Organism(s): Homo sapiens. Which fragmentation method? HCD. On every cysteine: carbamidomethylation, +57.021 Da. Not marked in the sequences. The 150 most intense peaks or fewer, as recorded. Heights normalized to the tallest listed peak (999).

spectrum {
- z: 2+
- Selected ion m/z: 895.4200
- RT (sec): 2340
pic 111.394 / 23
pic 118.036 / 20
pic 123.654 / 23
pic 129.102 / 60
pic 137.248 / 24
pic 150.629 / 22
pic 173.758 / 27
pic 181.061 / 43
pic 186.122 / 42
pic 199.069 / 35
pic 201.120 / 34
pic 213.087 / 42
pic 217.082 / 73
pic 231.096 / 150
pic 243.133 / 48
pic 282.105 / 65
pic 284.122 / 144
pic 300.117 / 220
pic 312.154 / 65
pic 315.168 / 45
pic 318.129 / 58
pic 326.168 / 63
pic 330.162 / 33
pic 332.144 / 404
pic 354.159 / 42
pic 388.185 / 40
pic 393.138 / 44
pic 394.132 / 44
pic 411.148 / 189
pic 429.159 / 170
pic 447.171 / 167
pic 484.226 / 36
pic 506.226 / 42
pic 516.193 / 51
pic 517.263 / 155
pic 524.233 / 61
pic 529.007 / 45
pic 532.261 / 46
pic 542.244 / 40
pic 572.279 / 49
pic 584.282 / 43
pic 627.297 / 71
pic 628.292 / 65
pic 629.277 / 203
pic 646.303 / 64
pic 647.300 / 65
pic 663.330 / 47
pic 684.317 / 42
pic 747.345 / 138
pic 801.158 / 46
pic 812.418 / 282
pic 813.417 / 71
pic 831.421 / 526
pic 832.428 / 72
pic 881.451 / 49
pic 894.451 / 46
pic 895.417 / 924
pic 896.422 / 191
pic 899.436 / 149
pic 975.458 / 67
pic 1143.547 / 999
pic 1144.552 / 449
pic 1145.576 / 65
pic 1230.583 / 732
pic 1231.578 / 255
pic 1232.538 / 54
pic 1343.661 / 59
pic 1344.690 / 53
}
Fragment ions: 332.144: y3+; 517.263: y5+; 646.303: y6+; 747.345: y7+; 975.458: y9+; 1143.547: y11+; 572.279: y11++; 1230.583: y12+; 1343.661: y13+; 217.082: b2+; 318.129: b3+; 447.171: b4+; 628.292: y6-H2O+; 663.330: y13-H2O++; 199.069: b2-H2O+; 300.117: b3-H2O+; 429.159: b4-H2O+; 542.244: b5-H2O+; 629.277: b6-H2O+; 895.417: parent++; 186.122: internal GK; 213.087: internal TQ(deam)-H2O; 231.096: internal TQ(deam); 243.133: internal Q(deam)L; 284.122: internal PAD; 315.168: internal EGK; 627.297: internal PADLTE; 1144.552: y11+ isotope; 1231.578: y12+ isotope
First choice: ESTQ(deam)LSPADLTEGKPTD (very high, 98%)
Modifications: deamidation on Q4 | Formula: C74H120N18O33 | Theoretical neutral mass: 1788.8265 Da | Bonds covered: 10 of 16 | Protein's organism: Homo sapiens | Observed mass: 1788.825 Da